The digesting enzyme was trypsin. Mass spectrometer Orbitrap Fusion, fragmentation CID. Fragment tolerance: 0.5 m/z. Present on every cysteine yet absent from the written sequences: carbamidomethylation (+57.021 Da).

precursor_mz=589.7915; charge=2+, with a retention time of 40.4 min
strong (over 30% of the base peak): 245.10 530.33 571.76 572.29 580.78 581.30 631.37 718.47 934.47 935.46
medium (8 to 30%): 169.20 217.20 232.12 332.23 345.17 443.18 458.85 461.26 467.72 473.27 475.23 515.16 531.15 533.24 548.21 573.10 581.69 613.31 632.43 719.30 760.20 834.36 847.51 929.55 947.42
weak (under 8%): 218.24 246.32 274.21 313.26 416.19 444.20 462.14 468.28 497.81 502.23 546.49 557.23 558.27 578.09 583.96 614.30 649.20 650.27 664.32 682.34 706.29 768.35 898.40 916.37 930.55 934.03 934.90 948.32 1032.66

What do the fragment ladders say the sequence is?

Charge 2+ and m/z 589.7915 put the neutral mass of the precursor at 1177.568 Da.

y ions read from the C-terminal end; the starting point is water plus a proton (19.018):
y2 232.12: +213.10 = a gap that fits G + R, or N + V (order open)
y3 345.17: +113.05 = L/I
y4 416.19: +71.02 = A
y5 473.27: +57.08 = G
y6 530.33: +57.06 = G
y7 631.37: +101.04 = T
y8 718.47: +87.10 = S
y9 847.51: +129.04 = E
y10 934.47: +86.96 = S
What is left from the last y ion to MH+: 244.11 = a gap that fits D + E, or F + P, or L/I + M, or M(+15.99) + P (order open)

Series: b; read from: N-terminus; start: a proton (1.007):
b2 245.10: +244.09 = a gap that fits D + E, or F + P, or L/I + M, or M(+15.99) + P (order open)
b3 332.23: +87.13 = S
b4 461.26: +129.03 = E
b5 548.21: +86.95 = S
b6 649.20: +100.99 = T
b7 706.29: +57.09 = G
b 834.36: +128.07 = a gap that fits K/Q, or A + G (order open)
b 947.42: +113.06 = L/I
The gap from the last b ion to the whole peptide (MH+, less water) is 213.15, which corresponds to a gap that fits G + R, or N + V (order open)

From these steps alone: {244.09}SESTGGAL{213.10}. Each L may be isoleucine.

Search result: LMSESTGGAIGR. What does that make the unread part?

244.09 = LM (calculated 244.125)
213.10 = GR (calculated 213.123)
The whole peptide comes to 1177.576 Da, against 1177.568 measured.

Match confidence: 99%
Fragment annotation:
232.12 → y2 +GR
345.17 → y3 +I
416.19 → y4 +A
473.27 → y5 +G
530.33 → y6 +G
631.37 → y7 +T
718.47 → y8 +S
847.51 → y9 +E
934.47 → y10 +S
467.72 → y10^2
533.24 → y11^2 +M
245.10 → b2 +LM
332.23 → b3 +S
461.26 → b4 +E
548.21 → b5 +S
649.20 → b6 +T
706.29 → b7 +G
834.36 → b9 +GA
947.42 → b10 +I
613.31 → y7-H2O
916.37 → y10-H2O
458.85 → y10-H2O^2
443.18 → b4-H2O
217.20 → a2
580.78 → precursor-H2O^2
462.14 → b4 M+1
531.15 → y6 M+1
632.43 → y7 M+1
719.30 → y8 M+1
948.32 → b10 M+1